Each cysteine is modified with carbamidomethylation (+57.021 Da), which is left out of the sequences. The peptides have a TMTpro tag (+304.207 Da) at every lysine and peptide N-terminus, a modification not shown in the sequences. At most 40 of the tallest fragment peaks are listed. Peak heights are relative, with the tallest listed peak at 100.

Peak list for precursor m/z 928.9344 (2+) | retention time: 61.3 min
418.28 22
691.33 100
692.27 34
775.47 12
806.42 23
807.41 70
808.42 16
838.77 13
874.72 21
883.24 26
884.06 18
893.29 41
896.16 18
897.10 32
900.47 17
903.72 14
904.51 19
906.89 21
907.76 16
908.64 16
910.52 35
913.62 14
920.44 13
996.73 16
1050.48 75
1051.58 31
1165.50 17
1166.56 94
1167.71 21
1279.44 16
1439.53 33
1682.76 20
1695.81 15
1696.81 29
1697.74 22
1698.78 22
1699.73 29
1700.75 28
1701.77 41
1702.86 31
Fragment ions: 691.33 is y(5) | 806.42 is y(6) | 1050.48 is y(8) | 1165.50 is y(9) | 1279.44 is y(10) | 1439.53 is y(11) | 418.28 is b(1) | 807.41 is b(4) | 1166.56 is b(7) | 1682.76 is b(11) | 692.27 is y(5)+i | 808.42 is b(4)+i | 1167.71 is b(7)+i
Best candidate: LCNDLMN[Deamidated]CVQER
Est. probability: 0.99
Not ruled out: none found
Mods: deamidation on N7
Calculated mass: 1855.8551 Da
Precursor mass error: -0.5 ppm
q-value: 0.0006
From protein: Protein kinase C and casein kinase substrate in neurons protein 1 (PACSIN1, Q9BY11)
Protein's organism: Homo sapiens
Order taken from the database: L5-M6, C8-E11

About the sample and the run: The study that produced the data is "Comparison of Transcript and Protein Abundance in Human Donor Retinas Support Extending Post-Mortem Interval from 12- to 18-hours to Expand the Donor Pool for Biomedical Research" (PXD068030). This one is from Homo sapiens. Protein digestion was performed with trypsin. Tandem mass spectra were obtained on Orbitrap Eclipse by means of CID fragmentation. The fragment scans are low resolution (about ±0.5 m/z).